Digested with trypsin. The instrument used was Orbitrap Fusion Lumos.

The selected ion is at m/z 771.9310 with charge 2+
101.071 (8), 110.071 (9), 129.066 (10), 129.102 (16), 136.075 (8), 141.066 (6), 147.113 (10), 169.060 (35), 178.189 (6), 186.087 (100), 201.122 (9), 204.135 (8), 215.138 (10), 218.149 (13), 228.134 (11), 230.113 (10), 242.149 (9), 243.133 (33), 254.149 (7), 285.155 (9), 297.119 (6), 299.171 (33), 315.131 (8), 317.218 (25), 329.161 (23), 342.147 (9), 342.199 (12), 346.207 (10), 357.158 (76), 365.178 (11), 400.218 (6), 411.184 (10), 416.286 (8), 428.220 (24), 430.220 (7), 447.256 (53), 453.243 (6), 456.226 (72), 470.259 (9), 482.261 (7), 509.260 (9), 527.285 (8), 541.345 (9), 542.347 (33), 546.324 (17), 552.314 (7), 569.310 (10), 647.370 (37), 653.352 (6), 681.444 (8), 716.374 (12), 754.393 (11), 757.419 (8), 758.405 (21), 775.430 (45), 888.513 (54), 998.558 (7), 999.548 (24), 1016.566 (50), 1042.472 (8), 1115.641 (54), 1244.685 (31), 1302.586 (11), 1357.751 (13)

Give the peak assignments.
y1 +K 147.113 | y2 +A 218.149 | y3 +Q 346.207 | y4 +T 447.256 | y5 +V 546.324 | y6 +T 647.370 | y7 +Q 775.430 | y8 +I 888.513 | y9 +Q 1016.566 | y10 +V 1115.641 | y11 +E 1244.685 | b2 +GQ 186.087 | b3 +L 299.171 | b5 +EV 527.285 | y1-H2O 129.102 | y2-NH3 201.122 | y7-H2O 757.419 | y7-NH3 758.405 | y9-H2O 998.558 | y9-NH3 999.548 | b2-NH3 169.060 | b4-NH3 411.184 | internal-LE-CO 215.138 | internal-VQ 228.134 | internal-QT 230.113 | internal-QL 242.149 | internal-LE 243.133 | internal-LEV 342.199 | internal-VTQA 400.218 | internal-QLEV 470.259 | imm Q 101.071

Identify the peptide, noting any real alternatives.
GQLEVQIQTVTQAK, confident, 99%

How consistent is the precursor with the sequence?
m/z calculated: 771.9279. Resulting error: +4.0 ppm.

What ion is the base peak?
At m/z 186.087 the ion is b2, which denotes the first 2 residues (GQ), charge 1+.